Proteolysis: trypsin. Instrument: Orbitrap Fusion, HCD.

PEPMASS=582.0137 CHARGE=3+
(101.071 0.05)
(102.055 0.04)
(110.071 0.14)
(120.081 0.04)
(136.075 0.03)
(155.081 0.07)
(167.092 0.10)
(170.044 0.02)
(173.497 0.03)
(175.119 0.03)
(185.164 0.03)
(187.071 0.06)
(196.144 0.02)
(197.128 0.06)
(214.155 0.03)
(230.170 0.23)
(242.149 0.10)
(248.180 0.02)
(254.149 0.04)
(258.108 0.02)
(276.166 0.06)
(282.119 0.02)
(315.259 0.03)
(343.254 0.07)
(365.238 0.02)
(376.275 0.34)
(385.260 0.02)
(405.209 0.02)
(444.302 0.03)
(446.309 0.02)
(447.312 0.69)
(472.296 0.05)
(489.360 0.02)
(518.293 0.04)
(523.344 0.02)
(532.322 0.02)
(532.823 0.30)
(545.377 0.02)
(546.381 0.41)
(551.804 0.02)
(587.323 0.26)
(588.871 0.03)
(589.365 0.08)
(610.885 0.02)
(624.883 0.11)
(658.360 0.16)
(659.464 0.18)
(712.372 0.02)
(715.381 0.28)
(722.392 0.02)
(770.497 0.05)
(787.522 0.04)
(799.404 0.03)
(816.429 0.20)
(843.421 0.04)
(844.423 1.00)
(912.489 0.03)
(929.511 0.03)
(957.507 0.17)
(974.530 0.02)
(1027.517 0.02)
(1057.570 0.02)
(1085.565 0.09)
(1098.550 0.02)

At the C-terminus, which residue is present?
Lysine (K).

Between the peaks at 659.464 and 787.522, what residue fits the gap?
Measured gap 128.058 versus residue mass 128.059: a match to glutamine (Q).

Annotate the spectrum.
101.07 immonium Q
102.06 immonium E
187.07 DA internal
214.16 IQ-CO internal
230.17 whole tag
242.15 IQ internal
258.11 AGE internal
315.26 a1
343.25 b1
376.28 y1
444.30 a2
447.31 y2
472.30 b2
546.38 y3
587.32 b3
658.36 b4
659.46 y4
715.38 b5
770.50 y5-NH3
787.52 y5
816.43 a6
844.42 b6
929.51 a7
957.51 b7
1057.57 a8
1085.57 b8

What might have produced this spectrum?
1) (tmt)-LEDAGEIQLVAK(tmt)	almost certain

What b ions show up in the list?
b1, b2, b3, b4, b5, b6, b7 and b8.